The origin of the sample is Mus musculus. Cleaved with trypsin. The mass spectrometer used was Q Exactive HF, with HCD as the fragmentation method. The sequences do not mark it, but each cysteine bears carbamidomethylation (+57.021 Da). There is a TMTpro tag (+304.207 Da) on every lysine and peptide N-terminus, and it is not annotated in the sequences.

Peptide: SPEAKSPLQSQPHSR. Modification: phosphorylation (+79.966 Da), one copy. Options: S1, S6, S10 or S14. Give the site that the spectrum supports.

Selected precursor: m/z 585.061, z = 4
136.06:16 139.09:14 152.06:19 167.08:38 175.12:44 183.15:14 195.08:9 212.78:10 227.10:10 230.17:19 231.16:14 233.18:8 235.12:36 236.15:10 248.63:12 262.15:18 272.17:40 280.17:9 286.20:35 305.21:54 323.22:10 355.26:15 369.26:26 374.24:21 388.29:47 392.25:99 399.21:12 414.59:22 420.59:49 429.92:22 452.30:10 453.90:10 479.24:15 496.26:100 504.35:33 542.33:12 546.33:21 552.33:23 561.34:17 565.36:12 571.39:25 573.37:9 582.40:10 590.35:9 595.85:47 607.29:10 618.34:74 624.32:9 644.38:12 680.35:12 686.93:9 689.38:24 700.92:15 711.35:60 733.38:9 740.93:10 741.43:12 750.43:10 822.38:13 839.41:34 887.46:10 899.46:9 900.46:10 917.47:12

The site is S6, that is, SPEAKS(ph)PLQSQPHSR. The ions y6 at 711.35 and y7 at 839.41 fit S6 and not S10. Take b1 at 392.25, b3 at 618.34 and b4 at 689.38: this evidence fits S6 and not S1. Ion evidence (y4 at 496.26, y6 at 711.35 and y7 at 839.41) fits S6, not S14.

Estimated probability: 0.99
Explained peaks: 175.12 is y1; 227.10 is PE internal; 235.12 is PH internal; 248.63 is y4 2+; 262.15 is y2; 305.21 is tag ion; 392.25 is b1; 399.21 is y3; 479.24 is y4-NH3; 496.26 is y4; 504.35 is AK internal; 561.34 is b5 2+; 590.35 is a3; 595.85 is b6-H3PO4 2+; 607.29 is y5-NH3; 618.34 is b3; 624.32 is y5; 644.38 is b7-H3PO4 2+; 689.38 is b4; 700.92 is b8-H3PO4 2+; 711.35 is y6; 822.38 is y7-NH3; 839.41 is y7